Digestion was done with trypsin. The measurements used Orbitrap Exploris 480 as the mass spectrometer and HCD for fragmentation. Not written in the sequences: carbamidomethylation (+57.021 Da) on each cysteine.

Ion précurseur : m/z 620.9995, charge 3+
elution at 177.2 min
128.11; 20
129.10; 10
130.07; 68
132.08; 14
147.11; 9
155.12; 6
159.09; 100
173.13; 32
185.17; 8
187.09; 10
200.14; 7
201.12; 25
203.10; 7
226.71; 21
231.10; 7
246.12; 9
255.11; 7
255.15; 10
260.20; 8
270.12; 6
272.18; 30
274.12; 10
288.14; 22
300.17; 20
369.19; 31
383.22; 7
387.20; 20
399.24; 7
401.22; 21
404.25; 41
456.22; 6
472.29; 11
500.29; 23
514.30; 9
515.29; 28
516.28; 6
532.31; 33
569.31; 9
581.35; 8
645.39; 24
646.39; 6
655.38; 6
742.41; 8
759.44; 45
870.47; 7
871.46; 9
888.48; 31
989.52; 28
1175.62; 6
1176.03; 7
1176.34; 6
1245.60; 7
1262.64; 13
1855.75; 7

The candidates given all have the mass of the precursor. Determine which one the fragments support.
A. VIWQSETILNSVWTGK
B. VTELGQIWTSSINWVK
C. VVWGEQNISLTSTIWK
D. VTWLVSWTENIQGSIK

D fits best. Matched ions (b and y): 2 for A, 2 for B, 1 for C and 13 for D.

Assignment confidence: 0.99
Assigned peaks: y1-H2O 129.10 | y1 147.11 | W immonium 159.09 | a2 173.13 | b2 201.12 | internal TE-CO 203.10 | internal TE 231.10 | internal SW-CO 246.12 | y2 260.20 | internal TW-H2O 270.12 | internal WL-CO 272.18 | internal SW 274.12 | internal TW 288.14 | internal WL 300.17 | b3-H2O 369.19 | b3 387.20 | internal WLV 399.24 | internal TWL 401.22 | y4 404.25 | a4 472.29 | b4 500.29 | y5-H2O 514.30 | y5-NH3 515.29 | y5 532.31 | b5-H2O 581.35 | y6 645.39 | y7-NH3 742.41 | y7 759.44 | y8-H2O 870.47 | y8-NH3 871.46 | y8 888.48 | y9 989.52 | y10 1175.62 | y11-NH3 1245.60 | y11 1262.64